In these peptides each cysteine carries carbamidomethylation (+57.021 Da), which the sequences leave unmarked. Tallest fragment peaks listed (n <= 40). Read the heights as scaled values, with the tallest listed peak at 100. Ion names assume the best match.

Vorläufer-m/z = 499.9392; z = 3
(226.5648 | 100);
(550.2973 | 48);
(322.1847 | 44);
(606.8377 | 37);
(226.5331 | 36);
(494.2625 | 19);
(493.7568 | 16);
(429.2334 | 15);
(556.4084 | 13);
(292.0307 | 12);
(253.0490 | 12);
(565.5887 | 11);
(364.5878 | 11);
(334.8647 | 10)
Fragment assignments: 322.1847 is y_6^2; 429.2334 is y_8^2; 493.7568 is y_9^2; 550.2973 is y_10^2; 606.8377 is y_11^2; 494.2625 is precursor-NH3^3
Proposed sequence: ADVILEVDTPGRGR - 90%
PTMs: none
Elemental formula: C63H108N20O22
Monoisotopic mass: 1496.7947 Da
Precursor error: +0.7 ppm
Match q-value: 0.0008
From protein: DUF3798 domain-containing protein (ENT78_06530, A0A7V4KDR2)
Residues: 126-139
Order not fixed by the main ion series: A1-V3, V7-D8, T9-R14

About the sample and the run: Sample details: organism: Fervidobacterium sp; strain: DSM 21710; genome: CP126500. The proteins underwent trypsin digestion. The data come from Orbitrap Exploris 480.